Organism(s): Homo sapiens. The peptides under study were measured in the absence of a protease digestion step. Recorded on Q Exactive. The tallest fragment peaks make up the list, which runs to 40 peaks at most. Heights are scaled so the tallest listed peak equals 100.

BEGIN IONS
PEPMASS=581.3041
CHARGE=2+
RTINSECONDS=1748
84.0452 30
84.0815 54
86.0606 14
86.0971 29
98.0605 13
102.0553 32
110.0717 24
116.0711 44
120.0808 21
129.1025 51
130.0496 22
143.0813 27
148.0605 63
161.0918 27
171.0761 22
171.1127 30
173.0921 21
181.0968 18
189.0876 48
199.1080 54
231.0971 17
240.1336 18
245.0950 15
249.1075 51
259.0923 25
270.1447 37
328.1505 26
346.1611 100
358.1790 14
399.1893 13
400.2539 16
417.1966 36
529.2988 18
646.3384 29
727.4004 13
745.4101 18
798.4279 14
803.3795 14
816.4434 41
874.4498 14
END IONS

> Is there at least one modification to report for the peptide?
No, there is none to report.

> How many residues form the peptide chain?
11 amino acid residues.

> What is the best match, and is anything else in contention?
STVEKTVAPTE (prob. 0.99)

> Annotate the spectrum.
y1 = 148.0605, y2 = 249.1075, y3 = 346.1611, y8 = 874.4498, b2 = 189.0876, b4 = 417.1966, b6 = 646.3384, b7 = 745.4101, b8 = 816.4434, y1-18 = 130.0496, y2-18 = 231.0971, y3-18 = 328.1505, b2-18 = 171.0761, b3-18 = 270.1447, b4-18 = 399.1893, b7-18 = 727.4004, b8-18 = 798.4279, a2 = 161.0918, int(VA) = 171.1127, int(PT-18) = 181.0968, int(PT) = 199.1080, int(KTVA) = 400.2539, immonium E-18 = 84.0452, immonium K-17 = 84.0815, immonium E = 102.0553

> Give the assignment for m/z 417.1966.
At m/z 417.1966 the ion is b4, which denotes the first 4 residues (STVE), charge 1+.

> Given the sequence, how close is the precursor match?
The deviation from the calculated m/z of 581.3035 is +1.0 ppm.

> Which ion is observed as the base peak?
The annotation at m/z 346.1611 is y3, which stands for the last 3 residues (PTE), charge 1+.